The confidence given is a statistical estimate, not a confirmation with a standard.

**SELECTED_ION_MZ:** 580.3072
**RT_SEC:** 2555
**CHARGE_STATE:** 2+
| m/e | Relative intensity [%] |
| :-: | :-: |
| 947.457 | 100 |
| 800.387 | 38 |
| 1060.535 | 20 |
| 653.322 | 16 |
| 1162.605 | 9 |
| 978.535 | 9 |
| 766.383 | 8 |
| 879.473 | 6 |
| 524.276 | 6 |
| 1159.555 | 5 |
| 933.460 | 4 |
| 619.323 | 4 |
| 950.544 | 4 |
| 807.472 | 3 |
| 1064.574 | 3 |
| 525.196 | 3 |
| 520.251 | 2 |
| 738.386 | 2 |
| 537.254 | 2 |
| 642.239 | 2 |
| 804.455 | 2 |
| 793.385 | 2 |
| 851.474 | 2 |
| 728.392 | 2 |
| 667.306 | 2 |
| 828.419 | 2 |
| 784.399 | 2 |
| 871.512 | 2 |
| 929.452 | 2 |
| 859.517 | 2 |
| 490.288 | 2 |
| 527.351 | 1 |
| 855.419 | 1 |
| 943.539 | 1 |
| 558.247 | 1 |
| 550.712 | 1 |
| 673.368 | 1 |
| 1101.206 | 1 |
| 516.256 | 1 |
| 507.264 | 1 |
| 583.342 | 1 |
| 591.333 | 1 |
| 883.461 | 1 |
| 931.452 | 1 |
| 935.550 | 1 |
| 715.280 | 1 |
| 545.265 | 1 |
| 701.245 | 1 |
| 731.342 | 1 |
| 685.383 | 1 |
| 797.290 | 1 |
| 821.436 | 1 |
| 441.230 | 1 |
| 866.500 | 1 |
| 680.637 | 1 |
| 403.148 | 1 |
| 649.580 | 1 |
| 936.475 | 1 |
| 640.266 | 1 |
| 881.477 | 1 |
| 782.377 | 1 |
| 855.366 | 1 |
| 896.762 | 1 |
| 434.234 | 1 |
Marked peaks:
* 524.28 = y4+
* 653.32 = y5+ +E
* 800.39 = y6+ +F
* 947.46 = y7+ +F
* 1060.54 = y8+ +L
* 879.47 = b7+
* 978.54 = b8+ +V
* 782.38 = y6-H2O+
* 929.45 = y7-H2O+
* 851.47 = a7+
* 950.54 = a8+
* 520.25 = int FERS
Candidate: VLFFERSVY (99%)
PTMs: none
Formula: C57H82N12O14
Monoisotopic mass: 1158.6073 Da
Precursor error: -6.5 ppm
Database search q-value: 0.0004
Precursor neutral mass: 1158.600 Da
Residues the ladder does not order: R6-S7

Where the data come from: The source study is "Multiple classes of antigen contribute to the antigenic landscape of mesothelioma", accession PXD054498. In terms of species, the sample is from Homo sapiens. Sample details: material: pleural effusion cells; clinical group: epithelioid malignant pleural mesothelioma; extract: HLA class I peptides (W6/32 immunoprecipitation). These peptides were analyzed without prior protease digestion. The experiment used Bruker Daltonics timsTOF series as its mass spectrometer.